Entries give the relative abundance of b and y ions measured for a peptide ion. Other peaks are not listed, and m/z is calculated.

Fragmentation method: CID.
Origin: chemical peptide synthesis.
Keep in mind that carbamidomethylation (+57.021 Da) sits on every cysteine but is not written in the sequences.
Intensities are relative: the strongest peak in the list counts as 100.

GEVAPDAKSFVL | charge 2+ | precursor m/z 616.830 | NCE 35
187.071;4 "b2"
231.170;6 "y2"
286.140;25 "b3"
357.177;39 "b4"
378.239;1 "y3"
390.219;1 "y7^2+"
428.214;1 "b9^2+"
438.745;16 "y8^2+"
454.230;2 "b5"
465.271;2 "y4"
474.263;6 "y9^2+"
501.748;10 "b10^2+"
523.798;13 "y10^2+"
551.282;77 "b11^2+"
569.257;2 "b6"
588.319;1 "y11^2+"
593.366;6 "y5"
640.294;7 "b7"
664.403;3 "y6"
768.389;4 "b8"
779.430;2 "y7"
855.421;2 "b9"
876.483;100 "y8"
947.520;16 "y9"
1002.489;16 "b10"
1046.588;3 "y10"
1101.557;12 "b11"

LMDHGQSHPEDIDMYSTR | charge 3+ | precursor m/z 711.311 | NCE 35
245.132;2 "b2"
249.112;1 "b4^2+"
276.167;1 "y2"
277.623;1 "b5^2+"
329.155;1 "y5^2+"
360.159;3 "b3"
363.199;5 "y3"
385.169;1 "b7^2+"
386.668;1 "y6^2+"
443.210;1 "y7^2+"
453.698;8 "b8^2+"
497.218;5 "b4"
502.224;2 "b9^2+"
526.262;8 "y4"
554.239;3 "b5"
565.245;2 "y9^2+"
566.746;7 "b10^2+"
613.772;100 "y10^2+"
624.259;33 "b11^2+"
657.302;29 "y5"
680.801;10 "b12^2+"
682.298;14 "b6"
682.301;14 "y11^2+"
725.817;3 "y12^2+"
738.315;31 "b13^2+"
769.330;4 "b7"
772.329;22 "y6"
789.846;3 "y13^2+"
803.835;3 "b14^2+"
818.357;42 "y14^2+"
885.367;20 "b15^2+"
885.413;20 "y7"
886.886;27 "y15^2+"
906.389;41 "b8"
944.400;56 "y16^2+"
979.406;3 "b17^2+"
1000.440;19 "y8"
1003.441;1 "b9"
1129.483;6 "y9"
1132.484;1 "b10"
1226.536;21 "y10"
1247.511;1 "b11"
1360.595;1 "b12"
1363.595;1 "y11"
1450.627;1 "y12"
1578.685;1 "y13"
1635.707;1 "y14"

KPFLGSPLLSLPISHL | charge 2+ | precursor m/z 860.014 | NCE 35
269.161;13 "y2"
356.193;29 "y3"
373.223;3 "b3"
440.269;2 "y8^2+"
469.277;4 "y4"
477.295;1 "b9^2+"
486.307;13 "b4"
543.329;9 "b5"
545.337;2 "y10^2+"
566.330;99 "y5"
577.353;1 "b11^2+"
588.853;1 "y11^2+"
617.364;3 "y12^2+"
625.879;2 "b12^2+"
630.361;30 "b6"
673.906;3 "y13^2+"
679.414;18 "y6"
682.421;2 "b13^2+"
725.937;1 "b14^2+"
727.414;4 "b7"
747.440;3 "y14^2+"
766.446;30 "y7"
840.498;12 "b8"
879.530;11 "y8"
953.582;28 "b9"
992.614;4 "y9"
1040.614;18 "b10"
1089.667;61 "y10"
1153.698;100 "b11"
1176.699;15 "y11"
1233.720;41 "y12"
1250.751;4 "b12"
1346.804;31 "y13"
1363.835;44 "b13"
1450.867;34 "b14"
1493.873;20 "y14"
1587.926;1 "b15"
1590.925;5 "y15"

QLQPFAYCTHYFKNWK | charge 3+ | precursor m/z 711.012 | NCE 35
224.121;2 "y3^2+"
242.150;1 "b2"
288.169;1 "y4^2+"
333.192;1 "y2"
370.208;2 "b3"
443.235;1 "y6^2+"
447.235;1 "y3"
467.261;1 "b4"
511.764;1 "y7^2+"
562.288;1 "y8^2+"
575.330;1 "y4"
614.330;1 "b5"
642.303;3 "y9^2+"
685.367;1 "b6"
705.319;13 "b11^2+"
722.398;1 "y5"
723.835;9 "y10^2+"
759.353;7 "y11^2+"
832.888;4 "y12^2+"
842.901;1 "b13^2+"
848.430;1 "b7"
881.414;100 "y13^2+"
885.462;1 "y6"
899.922;1 "b14^2+"
945.443;24 "y14^2+"
992.962;4 "b15^2+"
1001.985;1 "y15^2+"
1008.461;1 "b8"
1022.521;1 "y7"
1109.508;1 "b9"
1123.568;1 "y8"
1246.567;1 "b10"
1283.599;1 "y9"
1446.662;1 "y10"
1556.699;1 "b12"

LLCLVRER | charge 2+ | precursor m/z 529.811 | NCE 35
175.119;59 "y1"
227.175;31 "b2"
280.169;10 "y4^2+"
304.162;30 "y2"
336.711;19 "y5^2+"
378.233;16 "b6^2+"
387.206;53 "b3"
416.727;95 "y6^2+"
460.263;16 "y3"
473.269;91 "y7^2+"
500.290;36 "b4"
559.331;15 "y4"
599.359;8 "b5"
672.415;35 "y5"
755.460;25 "b6"
832.446;24 "y6"
884.502;100 "b7"
945.530;11 "y7"